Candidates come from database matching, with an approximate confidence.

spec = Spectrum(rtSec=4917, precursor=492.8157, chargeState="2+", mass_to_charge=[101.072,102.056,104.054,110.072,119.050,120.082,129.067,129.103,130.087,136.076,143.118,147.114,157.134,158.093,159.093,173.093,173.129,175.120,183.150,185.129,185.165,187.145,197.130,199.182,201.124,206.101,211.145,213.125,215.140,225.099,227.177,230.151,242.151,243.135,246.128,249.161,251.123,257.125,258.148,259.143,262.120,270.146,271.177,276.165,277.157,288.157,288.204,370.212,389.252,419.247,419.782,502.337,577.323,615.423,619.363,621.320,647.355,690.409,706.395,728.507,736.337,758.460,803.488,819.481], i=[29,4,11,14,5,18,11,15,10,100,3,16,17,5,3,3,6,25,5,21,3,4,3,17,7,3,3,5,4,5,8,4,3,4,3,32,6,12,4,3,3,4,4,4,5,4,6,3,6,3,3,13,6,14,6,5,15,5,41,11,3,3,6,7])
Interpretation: GAQLILLTR (prob. 0.99)
Theoretical neutral mass: 983.6128 Da; Precursor error: +4.1 ppm; From protein: Oxidoreductase (CAALFM_C106770WA, A0A1D8PDW2); Protein's organism: Candida albicans; Order taken from the database: G1-A2
Peak assignments: 101.072 [a2]; 129.067 [b2]; 158.093 [y1-17]; 175.120 [y1]; 257.125 [b3]; 259.143 [y2-17]; 276.165 [y2]; 370.212 [b4]; 389.252 [y3]; 419.782 [y7-18^2]; 502.337 [y4]; 615.423 [y5]; 728.507 [y6]

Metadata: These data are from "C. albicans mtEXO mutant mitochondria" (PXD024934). This sample is of Candida albicans origin. The enzyme used for digestion was trypsin. Fragmentation by HCD; spectra measured on LTQ Orbitrap Elite.